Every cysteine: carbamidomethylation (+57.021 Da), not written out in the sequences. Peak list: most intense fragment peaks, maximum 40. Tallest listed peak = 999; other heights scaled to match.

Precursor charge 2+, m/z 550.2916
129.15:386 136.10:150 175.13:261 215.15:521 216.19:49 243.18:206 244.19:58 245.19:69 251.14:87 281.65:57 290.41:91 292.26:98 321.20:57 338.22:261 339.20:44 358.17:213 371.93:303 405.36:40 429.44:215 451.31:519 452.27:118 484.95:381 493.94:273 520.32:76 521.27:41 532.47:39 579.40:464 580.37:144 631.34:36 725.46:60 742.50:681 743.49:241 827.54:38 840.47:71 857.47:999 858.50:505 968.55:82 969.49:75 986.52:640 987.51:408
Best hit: IEDYKIYR, very high
Modifications: none; Calculated monoisotopic mass: 1098.5710 Da; Mass error: -2.1 ppm; Matched intensity: 88%; Bonds covered: 7 of 7; Order not fixed by the main ion series: none
Explained peaks: 857.47 (y6), 742.50 (y5), 986.52 (y7), 215.15 (a2), 451.31 (y3), 858.50 (y6 13C), 579.40 (y4), 987.51 (y7 13C), 484.95 (y7-H2O 2+), 371.93 (y5 2+), 493.94 (y7 2+), 175.13 (y1), 338.22 (y2), 743.49 (y5 13C), 429.44 (y6 2+), 358.17 (b3), 243.18 (b2), 136.10 (imm(Y)), 580.37 (y4 13C), 452.27 (y3 13C), 290.41 (y4 2+), 968.55 (y7-H2O), 840.47 (y6-NH3), 725.46 (y5-NH3), 321.20 (y2-NH3), 521.27 (b4), 631.34 (b5-H2O)

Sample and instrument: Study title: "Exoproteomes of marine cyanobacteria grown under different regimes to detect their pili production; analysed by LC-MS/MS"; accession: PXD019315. Species of origin: Synechococcus sp. Experimental condition: strain: WH7803; genotype: wild type; medium: ASW medium. Protein cleavage by trypsin. Data were collected with HCD fragmentation on Orbitrap Fusion. Fragment masses are of low resolution, good to about 0.5 m/z.